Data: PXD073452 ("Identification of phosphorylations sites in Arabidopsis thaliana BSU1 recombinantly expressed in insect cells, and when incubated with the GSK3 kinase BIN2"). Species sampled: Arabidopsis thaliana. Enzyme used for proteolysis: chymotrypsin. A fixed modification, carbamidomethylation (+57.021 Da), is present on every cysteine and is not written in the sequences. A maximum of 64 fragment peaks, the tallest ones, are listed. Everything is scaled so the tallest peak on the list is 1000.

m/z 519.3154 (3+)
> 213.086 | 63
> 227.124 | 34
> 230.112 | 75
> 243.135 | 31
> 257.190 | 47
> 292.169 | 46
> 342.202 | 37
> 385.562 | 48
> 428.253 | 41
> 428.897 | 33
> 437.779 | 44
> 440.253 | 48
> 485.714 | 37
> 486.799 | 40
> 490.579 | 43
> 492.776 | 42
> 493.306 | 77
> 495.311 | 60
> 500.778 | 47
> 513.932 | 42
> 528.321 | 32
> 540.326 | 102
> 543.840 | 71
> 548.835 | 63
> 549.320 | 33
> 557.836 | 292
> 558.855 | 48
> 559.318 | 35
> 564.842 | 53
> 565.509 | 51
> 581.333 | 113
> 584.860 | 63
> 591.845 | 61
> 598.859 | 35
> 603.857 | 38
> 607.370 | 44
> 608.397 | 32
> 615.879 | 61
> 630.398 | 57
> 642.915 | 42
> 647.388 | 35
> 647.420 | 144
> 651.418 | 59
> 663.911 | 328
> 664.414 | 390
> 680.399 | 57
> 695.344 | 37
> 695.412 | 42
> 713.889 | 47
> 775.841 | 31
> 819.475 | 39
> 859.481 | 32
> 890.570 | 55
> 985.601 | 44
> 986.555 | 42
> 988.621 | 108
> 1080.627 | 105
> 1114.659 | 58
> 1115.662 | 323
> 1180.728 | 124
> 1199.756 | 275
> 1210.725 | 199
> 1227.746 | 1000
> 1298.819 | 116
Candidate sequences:
1. KKYKVPQLEIVPN 90%
Molecular formula: C73H122N18O19; Bond coverage: 5 of 12; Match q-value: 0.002; Taxon: Bos taurus; Termini: one end was not made by the enzyme; Order taken from the database: K1-V5, P6-L8, P12-N13
Fragment matches: 213.09 = y2-NH3 | 230.11 = y2 | 243.14 = int LE | 342.20 = int EIV | 428.25 = b7-NH3++ | 493.31 = b8++ | 548.84 = b9-H2O++ | 549.32 = b9-NH3++ | 557.84 = b9++ | 630.40 = b5-NH3 | 647.42 = b5 | 663.91 = b11++ | 664.41 = b11++ 13C | 680.40 = int PQLEIV | 985.60 = b8 | 1114.66 = b9 | 1210.73 = b10-NH3 | 1227.75 = b10